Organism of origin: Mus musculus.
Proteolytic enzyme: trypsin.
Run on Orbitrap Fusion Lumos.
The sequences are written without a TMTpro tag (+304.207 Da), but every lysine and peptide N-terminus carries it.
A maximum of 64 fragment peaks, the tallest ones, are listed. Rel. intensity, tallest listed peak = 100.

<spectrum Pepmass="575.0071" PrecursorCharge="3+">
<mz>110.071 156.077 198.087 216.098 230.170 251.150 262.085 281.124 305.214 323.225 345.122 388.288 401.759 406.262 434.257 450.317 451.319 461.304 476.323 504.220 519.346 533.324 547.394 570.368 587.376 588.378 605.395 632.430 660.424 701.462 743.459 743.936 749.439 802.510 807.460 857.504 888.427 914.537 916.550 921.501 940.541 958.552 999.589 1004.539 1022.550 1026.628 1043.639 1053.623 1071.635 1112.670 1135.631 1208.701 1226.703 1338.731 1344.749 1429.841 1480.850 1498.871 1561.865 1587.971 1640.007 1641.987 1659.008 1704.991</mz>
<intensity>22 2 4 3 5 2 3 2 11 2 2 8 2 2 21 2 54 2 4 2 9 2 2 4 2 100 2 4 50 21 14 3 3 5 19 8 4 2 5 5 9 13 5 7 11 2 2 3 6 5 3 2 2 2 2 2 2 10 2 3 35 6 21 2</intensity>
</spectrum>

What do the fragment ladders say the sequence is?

The precursor's neutral mass is 1721.999 Da, given m/z 575.0071 and charge 3+.

y fragments, read from the C-terminus, starting with one water and one proton (19.018):
y1 451.319: +432.301 = K(+304.21)
y2 588.378: +137.059 = H
y3 701.462: +113.084 = L/I
y4 802.510: +101.048 = T
y5 916.550: +114.040 = N
From the final y ion to the full peptide (MH+): 806.46 = an unassigned stretch

Start at 1.007 (a proton) and follow the b series from the N-terminus:
b1 434.257: +433.250 = E with the terminal +304.21
b3 660.424: +226.167 = perhaps L/I + L/I
b4 807.460: +147.036 = M(+15.99)
b5 921.501: +114.041 = N
b6 1022.550: +101.049 = T
b7 1135.631: +113.081 = L/I
Taking water and the last b ion from MH+ leaves 569.37 = a gap, perhaps H + K(+304.21)

That gives E{226.167}M[Oxidation]NTLHK; these steps do not settle the rest. Any L could be I.

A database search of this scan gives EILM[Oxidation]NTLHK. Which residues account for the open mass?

- IL: calculated 226.168, observed 226.167
The whole peptide comes to 1722.000 Da, against 1721.999 measured.

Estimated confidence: 99%
Interpreted peaks:
m/z 110.071: imm H
m/z 198.087: NT-H2O internal
m/z 216.098: NT internal
m/z 251.150: LH internal
m/z 262.085: M[Oxidation]N internal
m/z 305.214: whole tag
m/z 401.759: y4²⁺
m/z 406.262: a1
m/z 434.257: b1
m/z 451.319: y1
m/z 519.346: a2
m/z 570.368: y2-H2O
m/z 588.378: y2
m/z 632.430: a3
m/z 660.424: b3
m/z 701.462: y3
m/z 743.459: b4-CH4SO
m/z 802.510: y4
m/z 807.460: b4
m/z 857.504: b5-CH4SO
m/z 916.550: y5
m/z 921.501: b5
m/z 958.552: b6-CH4SO
m/z 999.589: y6-CH4SO
m/z 1004.539: b6-H2O
m/z 1022.550: b6
m/z 1071.635: b7-CH4SO
m/z 1112.670: y7-CH4SO
m/z 1135.631: b7
m/z 1208.701: b8-CH4SO